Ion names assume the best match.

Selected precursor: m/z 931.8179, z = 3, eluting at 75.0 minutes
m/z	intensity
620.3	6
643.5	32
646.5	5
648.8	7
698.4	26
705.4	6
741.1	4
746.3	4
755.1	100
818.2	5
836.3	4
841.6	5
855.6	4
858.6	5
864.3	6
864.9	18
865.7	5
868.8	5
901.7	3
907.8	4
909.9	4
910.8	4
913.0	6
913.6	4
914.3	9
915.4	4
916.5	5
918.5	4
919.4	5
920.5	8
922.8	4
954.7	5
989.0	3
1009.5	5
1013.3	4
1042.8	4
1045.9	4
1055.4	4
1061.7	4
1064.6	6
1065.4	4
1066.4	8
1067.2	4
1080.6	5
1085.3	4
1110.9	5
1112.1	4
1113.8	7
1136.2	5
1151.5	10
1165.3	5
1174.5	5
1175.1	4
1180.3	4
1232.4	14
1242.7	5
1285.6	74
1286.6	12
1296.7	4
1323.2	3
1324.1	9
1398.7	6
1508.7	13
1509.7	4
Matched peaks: 1285.6: y10, 643.5: y10++, 1398.7: y11 +I, 620.3: b12++, 1296.7: b13 +G, 648.8: b13++, 698.4: b14++ +V, 1508.7: b15 +I, 755.1: b15++, 1242.7: b23++, 1324.1: b24++ +Y, 1151.5: y21-NH3++ or y21-H2O++, 1286.6: y10 M+1, 1509.7: b15 M+1
Possible peptides:
1. NM[+15.9949]GRPDILVVAGGVIPPQDYDFLYK (good, 90%)
PTMs: oxidation on M2
Precursor mass error: +4.0 ppm
Intensity explained: 54%
Backbone bonds with an ion: 6 of 24
Measured neutral mass: 2792.432 Da
Stretches of unproven order: N1-G12, P16-L23

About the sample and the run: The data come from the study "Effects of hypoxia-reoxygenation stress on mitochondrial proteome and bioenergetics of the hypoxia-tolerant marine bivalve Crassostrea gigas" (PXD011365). Species of origin: Magallana gigas. Conditions of this sample: material: gill mitochondria. Peptides were generated by digestion with trypsin. Fragmentation used: CID. Fragment tolerance: 0.5 m/z.